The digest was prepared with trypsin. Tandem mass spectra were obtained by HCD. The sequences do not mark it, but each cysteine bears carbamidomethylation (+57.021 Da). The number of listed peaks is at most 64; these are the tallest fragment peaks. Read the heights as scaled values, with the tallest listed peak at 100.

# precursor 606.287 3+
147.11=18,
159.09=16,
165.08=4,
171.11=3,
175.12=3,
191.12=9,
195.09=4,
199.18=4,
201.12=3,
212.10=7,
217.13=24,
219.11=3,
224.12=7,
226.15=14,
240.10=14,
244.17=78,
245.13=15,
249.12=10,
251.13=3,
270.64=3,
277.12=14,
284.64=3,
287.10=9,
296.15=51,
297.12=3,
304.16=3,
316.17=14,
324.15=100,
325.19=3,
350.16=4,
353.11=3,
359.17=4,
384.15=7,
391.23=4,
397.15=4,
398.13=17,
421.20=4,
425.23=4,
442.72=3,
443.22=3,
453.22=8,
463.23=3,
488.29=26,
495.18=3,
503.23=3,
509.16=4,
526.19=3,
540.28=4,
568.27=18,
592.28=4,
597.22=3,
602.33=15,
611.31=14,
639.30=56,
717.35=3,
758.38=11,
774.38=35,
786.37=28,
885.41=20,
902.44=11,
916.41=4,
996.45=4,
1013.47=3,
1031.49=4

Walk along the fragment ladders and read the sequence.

The precursor's neutral mass is 1815.839 Da, given m/z 606.287 and charge 3+.

Series: y; read from: C-terminus; start: water plus a proton (19.018):
y1 147.11: +128.09 = K
y2 244.17: +97.06 = P
y3 391.23: +147.06 = F
y4 488.29: +97.06 = P
y5 602.33: +114.04 = N
y6 717.35: +115.02 = D
y7 774.38: +57.03 = G
y8 902.44: +128.06 = Q
y9 1031.49: +129.05 = E
From: last y ion; to: whole peptide (MH+); difference: 785.36 = a gap of unknown composition

b series, read from the N-terminus, beginning at a proton (1.007):
b2 324.15: +323.14 = possibly H + W (order not shown)
b3 421.20: +97.05 = P
b4 568.27: +147.07 = F
b5 639.30: +71.03 = A
b6 786.37: +147.07 = F

Putting the steps together: <323.14>PFAFEQGDNPFPK. This is not a full sequence.

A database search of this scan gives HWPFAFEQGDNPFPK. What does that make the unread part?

- HW: calculated 323.138, observed 323.14
Whole peptide: calculated 1815.837 Da, measured 1815.839.

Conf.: 99%
Fragment matches:
147.11 → y1 +K
244.17 → y2 +P
391.23 → y3 +F
488.29 → y4 +P
602.33 → y5 +N
717.35 → y6 +D
774.38 → y7 +G
902.44 → y8 +Q
1031.49 → y9 +E
324.15 → b2 +HW
421.20 → b3 +P
568.27 → b4 +F
284.64 → b4^2
639.30 → b5 +A
786.37 → b6 +F
226.15 → y2-H2O
885.41 → y8-NH3
442.72 → y8-H2O^2
1013.47 → y9-H2O
296.15 → a2
611.31 → a5
758.38 → a6
191.12 → FA-CO internal
212.10 → NP internal
217.13 → PF-CO internal
219.11 → FA internal
245.13 → PF internal
249.12 → FE-CO internal
277.12 → FE internal
287.10 → GDN internal
316.17 → PFA internal
359.17 → NPF internal
384.15 → GDNP internal
463.23 → PFAF internal
592.28 → PFAFE internal
159.09 → W immonium
443.22 → y8-H2O^2 isotope